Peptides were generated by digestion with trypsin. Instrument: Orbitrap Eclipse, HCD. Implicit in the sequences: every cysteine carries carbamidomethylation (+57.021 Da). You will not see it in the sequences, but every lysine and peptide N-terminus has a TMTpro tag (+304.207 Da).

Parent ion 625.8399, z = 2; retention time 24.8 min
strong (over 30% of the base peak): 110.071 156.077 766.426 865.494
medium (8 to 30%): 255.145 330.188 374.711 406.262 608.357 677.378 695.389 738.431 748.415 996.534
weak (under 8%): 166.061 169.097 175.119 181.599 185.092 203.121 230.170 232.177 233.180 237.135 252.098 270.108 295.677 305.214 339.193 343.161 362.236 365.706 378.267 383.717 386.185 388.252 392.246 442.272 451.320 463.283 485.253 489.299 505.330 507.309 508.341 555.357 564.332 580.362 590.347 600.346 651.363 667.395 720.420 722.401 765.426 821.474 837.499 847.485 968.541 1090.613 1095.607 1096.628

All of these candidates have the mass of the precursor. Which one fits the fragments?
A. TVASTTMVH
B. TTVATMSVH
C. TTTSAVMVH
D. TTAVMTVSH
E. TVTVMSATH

C.

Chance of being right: 99%
Fragment matches: y1 = 156.077; b5 = 766.426; b6 = 865.494; H immonium = 110.071; b4 = 695.389; b7 = 996.534; b4-H2O = 677.378; y2 = 255.145; b5-H2O = 748.415; a5 = 738.431; b1 = 406.262; b3 = 608.357; b2 = 507.309; a6 = 837.499; y2-H2O = 237.135; y3 = 386.185; intact tag = 305.214; b3-H2O = 590.347; a4 = 667.395; b8 = 1095.607; a7 = 968.541; b6-H2O = 847.485; a3 = 580.362; b2-H2O = 489.299; a1 = 378.267; y4 = 485.253